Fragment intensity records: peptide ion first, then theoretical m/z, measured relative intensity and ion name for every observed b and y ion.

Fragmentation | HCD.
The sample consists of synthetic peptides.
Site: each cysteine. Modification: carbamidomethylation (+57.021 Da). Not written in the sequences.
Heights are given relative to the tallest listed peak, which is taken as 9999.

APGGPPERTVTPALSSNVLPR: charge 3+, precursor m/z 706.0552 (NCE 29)
(169.0972, 2600) <b2+>
(175.1190, 1600) <y1+>
(226.1186, 800) <b3+>
(272.1717, 2700) <y2+>
(283.1401, 1899) <b4+>
(380.1928, 400) <b5+>
(385.2558, 1400) <y3+>
(386.7192, 200) <y7++>
(432.2221, 1000) <b9++>
(443.2613, 300) <y8++>
(481.7563, 1200) <b10++>
(484.3242, 1300) <y4+>
(527.3062, 4799) <y10++>
(532.2802, 2500) <b11++>
(577.8300, 1000) <y11++>
(580.8066, 2600) <b12++>
(598.3671, 2800) <y5+>
(616.3251, 2700) <b13++>
(672.8671, 700) <b14++>
(685.3992, 3899) <y6+>
(716.3832, 700) <b15++>
(755.9387, 400) <y14++>
(772.4312, 7499) <y7+>
(816.9207, 400) <b17++>
(863.4370, 500) <b9+>
(866.4548, 400) <b18++>
(868.9863, 1999) <y16++>
(885.5153, 3601) <y8+>
(917.5127, 4699) <y17++>
(946.0234, 2099) <y18++>
(956.5524, 2199) <y9+>
(962.5054, 1600) <b10+>
(974.5342, 9999) <y19++>
(1023.0605, 1000) <y20++>
(1053.6051, 5400) <y10+>
(1063.5531, 3200) <b11+>
(1154.6528, 900) <y11+>
(1160.6058, 400) <b12+>
(1231.6429, 1000) <b13+>

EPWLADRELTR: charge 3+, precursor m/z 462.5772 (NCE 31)
(175.1190, 600) <y1+>
(276.1666, 200) <y2+>
(337.7008, 1899) <y5++>
(389.2507, 300) <y3+>
(395.2143, 1300) <y6++>
(430.7329, 9999) <y7++>
(487.2749, 8398) <y8++>
(518.2933, 300) <y4+>
(580.3146, 8398) <y9++>
(628.8409, 300) <y10++>

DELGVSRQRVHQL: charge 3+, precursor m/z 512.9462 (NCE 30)
(132.1019, 200) <y1+>
(245.0768, 3899) <b2+>
(260.1605, 300) <y2+>
(358.1609, 200) <b3+>
(415.1823, 200) <b4+>
(512.2939, 900) <y8++>
(521.2755, 200) <b9++>
(561.8282, 600) <y9++>
(590.3389, 9101) <y10++>
(639.3391, 2900) <b11++>
(646.8809, 9999) <y11++>
(703.3684, 600) <b12++>
(711.4022, 500) <y12++>

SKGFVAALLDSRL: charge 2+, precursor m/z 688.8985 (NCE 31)
(132.1019, 200) <y1+>
(216.1343, 4799) <b2+>
(273.1557, 1000) <b3+>
(288.2030, 200) <y2+>
(375.2350, 6801) <y3+>
(420.2242, 1800) <b4+>
(490.2620, 1500) <y4+>
(519.2925, 2300) <b5+>
(545.3006, 100) <b11++>
(590.3297, 1300) <b6+>
(603.3461, 2199) <y5+>
(623.3511, 600) <b12++>
(645.3824, 1300) <y12++>
(661.3668, 1100) <b7+>
(716.4301, 2800) <y6+>
(774.4509, 800) <b8+>
(787.4672, 4599) <y7+>
(858.5043, 9999) <y8+>
(887.5349, 400) <b9+>
(957.5728, 5600) <y9+>
(1002.5618, 1200) <b10+>
(1104.6411, 1600) <y10+>
(1161.6626, 8197) <y11+>

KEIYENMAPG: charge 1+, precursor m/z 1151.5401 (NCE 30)
(173.0921, 700) <y2+>
(258.1448, 1100) <b2+>
(371.2289, 2400) <b3+>
(534.2922, 1600) <b4+>
(663.3348, 3100) <b5+>
(777.3777, 2199) <b6+>
(908.4182, 4799) <b7+>
(979.4553, 9999) <b8+>
(1076.5081, 400) <b9+>

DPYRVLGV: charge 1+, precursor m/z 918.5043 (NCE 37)
(213.0870, 400) <b2+>
(376.1503, 200) <b3+>
(532.2514, 300) <b4+>
(543.3613, 300) <y5+>
(706.4246, 200) <y6+>
(803.4774, 9999) <y7+>

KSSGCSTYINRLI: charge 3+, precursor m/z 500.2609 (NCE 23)
(132.1019, 1100) <y1+>
(216.1343, 100) <b2+>
(245.1860, 300) <y2+>
(258.1686, 200) <y4++>
(260.6129, 200) <b5++>
(304.1288, 200) <b6++>
(314.7107, 2400) <y5++>
(354.6527, 700) <b7++>
(360.1878, 100) <b4+>
(396.2423, 2199) <y6++>
(401.2871, 700) <y3+>
(436.1844, 700) <b8++>
(446.7662, 300) <y7++>
(492.7264, 200) <b9++>
(515.3300, 9999) <y4+>
(520.2184, 1100) <b5+>
(607.2504, 1100) <b6+>
(627.7984, 1500) <b11++>
(628.4141, 8998) <y5+>
(684.3405, 1999) <b12++>
(708.2981, 4199) <b7+>
(791.4774, 4299) <y6+>
(871.3615, 3000) <b8+>
(892.5251, 300) <y7+>